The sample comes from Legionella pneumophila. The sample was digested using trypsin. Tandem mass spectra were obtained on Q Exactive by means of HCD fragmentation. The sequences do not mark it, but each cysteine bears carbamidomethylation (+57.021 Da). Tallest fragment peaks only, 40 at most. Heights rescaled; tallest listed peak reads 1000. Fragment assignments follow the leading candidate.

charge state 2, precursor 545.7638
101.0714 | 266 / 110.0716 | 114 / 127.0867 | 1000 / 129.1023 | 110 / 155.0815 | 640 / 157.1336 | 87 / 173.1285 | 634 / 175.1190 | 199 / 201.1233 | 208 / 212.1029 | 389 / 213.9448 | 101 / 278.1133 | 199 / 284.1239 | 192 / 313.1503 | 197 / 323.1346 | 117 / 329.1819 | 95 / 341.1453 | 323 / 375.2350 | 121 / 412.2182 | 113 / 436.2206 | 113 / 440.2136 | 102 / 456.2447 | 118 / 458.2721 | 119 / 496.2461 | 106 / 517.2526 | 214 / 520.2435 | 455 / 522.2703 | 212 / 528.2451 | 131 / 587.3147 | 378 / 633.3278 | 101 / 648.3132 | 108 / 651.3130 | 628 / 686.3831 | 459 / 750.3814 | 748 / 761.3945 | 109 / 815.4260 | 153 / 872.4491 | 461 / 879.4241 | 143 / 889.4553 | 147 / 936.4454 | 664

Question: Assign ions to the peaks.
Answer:
175.12: y1+
375.24: y3+
522.27: y4+
651.31: y5+
750.38: y6+
879.42: y7+
936.45: y8+
517.25: y9++
155.08: b2+
212.10: b3+
341.15: b4+
440.21: b5+
458.27: y4-CH4SO+
587.31: y5-CH4SO+
686.38: y6-CH4SO+
815.43: y7-CH4SO+
872.45: y8-CH4SO+
323.13: b4-H2O+
127.09: a2+
313.15: a4+
412.22: a5+
173.13: internal SL-CO
201.12: internal SL
284.12: internal PGE

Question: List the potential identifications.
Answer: GPGEVEM(ox)SLR
Est. probability: 99%
Other contenders: none in contention

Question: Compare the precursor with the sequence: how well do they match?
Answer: Calculated m/z 545.7635 implies an error of +0.5 ppm.

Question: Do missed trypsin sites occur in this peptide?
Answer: Missed sites: 0.

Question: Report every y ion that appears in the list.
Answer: y1, y3, y4, y5, y6, y7, y8 and y9.